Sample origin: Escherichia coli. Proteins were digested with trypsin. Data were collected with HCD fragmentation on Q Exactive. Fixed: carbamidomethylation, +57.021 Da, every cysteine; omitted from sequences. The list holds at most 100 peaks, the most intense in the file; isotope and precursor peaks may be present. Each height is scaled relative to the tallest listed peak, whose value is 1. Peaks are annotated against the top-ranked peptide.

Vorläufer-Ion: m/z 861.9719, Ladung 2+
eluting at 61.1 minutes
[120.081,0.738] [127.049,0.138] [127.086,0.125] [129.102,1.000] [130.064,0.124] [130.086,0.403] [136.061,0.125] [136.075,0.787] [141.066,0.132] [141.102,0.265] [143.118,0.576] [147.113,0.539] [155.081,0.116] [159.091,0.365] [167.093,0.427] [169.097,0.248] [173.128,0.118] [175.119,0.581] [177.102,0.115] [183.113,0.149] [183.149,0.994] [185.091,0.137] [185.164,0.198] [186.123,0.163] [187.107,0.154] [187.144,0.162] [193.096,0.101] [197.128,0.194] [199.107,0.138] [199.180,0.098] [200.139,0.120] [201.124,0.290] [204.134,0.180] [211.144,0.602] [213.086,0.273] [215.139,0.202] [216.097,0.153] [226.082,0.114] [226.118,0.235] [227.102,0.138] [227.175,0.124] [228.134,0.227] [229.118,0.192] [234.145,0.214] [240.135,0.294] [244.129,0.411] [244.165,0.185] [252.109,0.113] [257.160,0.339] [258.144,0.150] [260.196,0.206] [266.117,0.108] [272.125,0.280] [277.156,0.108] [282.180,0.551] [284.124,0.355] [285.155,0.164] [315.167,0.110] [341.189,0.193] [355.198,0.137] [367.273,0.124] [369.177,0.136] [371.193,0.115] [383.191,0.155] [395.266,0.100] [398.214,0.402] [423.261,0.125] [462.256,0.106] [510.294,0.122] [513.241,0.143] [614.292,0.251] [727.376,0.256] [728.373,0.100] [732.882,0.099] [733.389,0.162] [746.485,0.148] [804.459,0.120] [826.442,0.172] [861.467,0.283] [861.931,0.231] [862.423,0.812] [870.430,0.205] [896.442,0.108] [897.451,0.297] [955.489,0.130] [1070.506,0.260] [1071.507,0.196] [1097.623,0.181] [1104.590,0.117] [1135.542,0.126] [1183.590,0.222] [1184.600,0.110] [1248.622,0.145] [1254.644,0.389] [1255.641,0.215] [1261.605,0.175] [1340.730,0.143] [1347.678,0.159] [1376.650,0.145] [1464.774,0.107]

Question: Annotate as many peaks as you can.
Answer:
y1-H2O 129.102
y1-NH3 130.086
Y immonium 136.075
y1 147.113
a2 185.091
b2 213.086
y2 260.196
b3-H2O 266.117
b3 284.124
a4 355.198
b4 383.191
y3 423.261
y6 746.485
y14++ 804.459
y9 1097.623
y11 1340.730

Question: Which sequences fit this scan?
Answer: DPAVDKYSTPLLYLK
Certainty: secure, 99%
Other possibilities: none found

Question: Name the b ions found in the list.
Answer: b2, b3 and b4.

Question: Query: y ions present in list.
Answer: y1, y2, y3, y6, y9, y11 and y14.

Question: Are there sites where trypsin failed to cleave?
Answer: 1, after K6.

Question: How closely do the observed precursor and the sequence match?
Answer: Since the calculated m/z is 861.9693, the error works out to +3.1 ppm.